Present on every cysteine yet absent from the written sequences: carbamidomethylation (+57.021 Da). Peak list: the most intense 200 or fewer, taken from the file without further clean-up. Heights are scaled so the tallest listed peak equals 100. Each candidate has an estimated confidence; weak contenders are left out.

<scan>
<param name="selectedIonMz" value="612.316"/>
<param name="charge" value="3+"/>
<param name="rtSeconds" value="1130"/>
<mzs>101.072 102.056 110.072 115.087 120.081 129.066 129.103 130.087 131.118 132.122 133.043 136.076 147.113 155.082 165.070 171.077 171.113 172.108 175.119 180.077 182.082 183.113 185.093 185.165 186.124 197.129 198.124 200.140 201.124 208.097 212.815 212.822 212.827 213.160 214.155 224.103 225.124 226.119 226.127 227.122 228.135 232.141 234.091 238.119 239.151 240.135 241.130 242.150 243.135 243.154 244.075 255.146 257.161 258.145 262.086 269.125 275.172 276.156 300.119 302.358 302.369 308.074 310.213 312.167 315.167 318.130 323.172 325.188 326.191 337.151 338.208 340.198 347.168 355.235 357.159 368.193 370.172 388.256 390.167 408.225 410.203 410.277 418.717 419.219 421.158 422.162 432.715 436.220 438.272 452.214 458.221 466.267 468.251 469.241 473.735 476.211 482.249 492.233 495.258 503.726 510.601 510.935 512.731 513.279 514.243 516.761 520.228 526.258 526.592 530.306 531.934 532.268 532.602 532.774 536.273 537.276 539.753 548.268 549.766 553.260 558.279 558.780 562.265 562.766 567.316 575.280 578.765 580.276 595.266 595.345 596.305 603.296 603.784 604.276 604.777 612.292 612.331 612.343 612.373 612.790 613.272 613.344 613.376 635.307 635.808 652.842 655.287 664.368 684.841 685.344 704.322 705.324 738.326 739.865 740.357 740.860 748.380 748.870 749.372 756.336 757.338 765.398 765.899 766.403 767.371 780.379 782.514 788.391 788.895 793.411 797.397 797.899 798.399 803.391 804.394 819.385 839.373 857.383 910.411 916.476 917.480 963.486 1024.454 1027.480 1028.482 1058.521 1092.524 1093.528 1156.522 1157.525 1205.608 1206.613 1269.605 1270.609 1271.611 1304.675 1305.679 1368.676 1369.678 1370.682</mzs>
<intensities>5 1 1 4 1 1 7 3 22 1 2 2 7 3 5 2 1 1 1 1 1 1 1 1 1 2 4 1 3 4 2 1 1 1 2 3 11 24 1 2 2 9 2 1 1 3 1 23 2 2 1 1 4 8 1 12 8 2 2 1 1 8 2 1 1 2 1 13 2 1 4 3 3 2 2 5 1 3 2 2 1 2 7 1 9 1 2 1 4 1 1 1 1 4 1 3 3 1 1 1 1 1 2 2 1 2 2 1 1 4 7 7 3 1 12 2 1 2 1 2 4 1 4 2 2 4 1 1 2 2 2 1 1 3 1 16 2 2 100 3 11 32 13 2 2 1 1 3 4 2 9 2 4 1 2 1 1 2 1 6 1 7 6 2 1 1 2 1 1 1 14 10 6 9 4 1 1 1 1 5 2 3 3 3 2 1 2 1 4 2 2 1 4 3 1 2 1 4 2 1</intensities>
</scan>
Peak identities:
m/z 147.11: y(1) +K
m/z 276.16: y(2) +E
m/z 536.27: y(4) +PY
m/z 664.37: y(5) +K
m/z 793.41: y(6) +E
m/z 1027.48: y(8) +SM[+15.9949]
m/z 514.24: y(8)^2+
m/z 1156.52: y(9) +E
m/z 578.77: y(9)^2+
m/z 1269.61: y(10) +I
m/z 635.31: y(10)^2+
m/z 1368.68: y(11) +V
m/z 684.84: y(11)^2+
m/z 748.87: y(12)^2+ +Q
m/z 797.40: y(13)^2+ +P
m/z 531.93: y(13)^3+
m/z 242.15: b(2) +LQ
m/z 129.10: y(1)-H2O
m/z 130.09: y(1)-NH3
m/z 258.15: y(2)-H2O
m/z 963.49: y(8)-CH4SO
m/z 1092.52: y(9)-CH4SO
m/z 1205.61: y(10)-CH4SO
m/z 1304.68: y(11)-CH4SO
m/z 652.84: y(11)-CH4SO^2+
m/z 739.87: y(12)-H2O^2+
m/z 740.36: y(12)-NH3^2+
m/z 765.40: y(13)-CH4SO^2+
m/z 788.39: y(13)-H2O^2+
m/z 225.12: b(2)-NH3
m/z 214.16: a(2)
m/z 325.19: internal PQV
m/z 390.17: internal PYE
m/z 438.27: internal PQVI
m/z 567.32: internal PQVIE
m/z 101.07: Imm-Q
m/z 102.06: Imm-E
m/z 136.08: Imm-Y
m/z 226.13: b(2)-NH3 M+1
m/z 243.15: b(2) M+1
m/z 326.19: internal PQV M+1
m/z 532.27: y(13)^3+ M+1
m/z 532.60: y(13)^3+ M+2
m/z 537.28: y(4) M+1
m/z 635.81: y(10)^2+ M+1
m/z 685.34: y(11)^2+ M+1
m/z 740.86: y(12)-NH3^2+ M+1
m/z 749.37: y(12)^2+ M+1
m/z 765.90: y(13)-CH4SO^2+ M+1
m/z 766.40: y(13)-CH4SO^2+ M+2
m/z 788.90: y(13)-H2O^2+ M+1
m/z 797.90: y(13)^2+ M+1
m/z 798.40: y(13)^2+ M+2
m/z 1028.48: y(8) M+1
m/z 1093.53: y(9)-CH4SO M+1
m/z 1157.53: y(9) M+1
m/z 1206.61: y(10)-CH4SO M+1
m/z 1270.61: y(10) M+1
m/z 1271.61: y(10) M+2
m/z 1305.68: y(11)-CH4SO M+1
m/z 1369.68: y(11) M+1
m/z 1370.68: y(11) M+2
Suggested sequence: LQPQVIESM[+15.9949]EKPYEK
Certainty: 0.99
Mods: oxidation on M9
Formula: C81H131N19O27S
Theoretical neutral mass: 1833.9183 Da
Cleavages seen: 11 of 14
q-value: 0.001
Precursor neutral mass: 1833.926 Da

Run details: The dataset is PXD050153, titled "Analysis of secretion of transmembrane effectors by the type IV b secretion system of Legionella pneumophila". Sample origin: Legionella pneumophila. Protease: trypsin. Spectra were acquired by HCD fragmentation; the instrument was Q Exactive.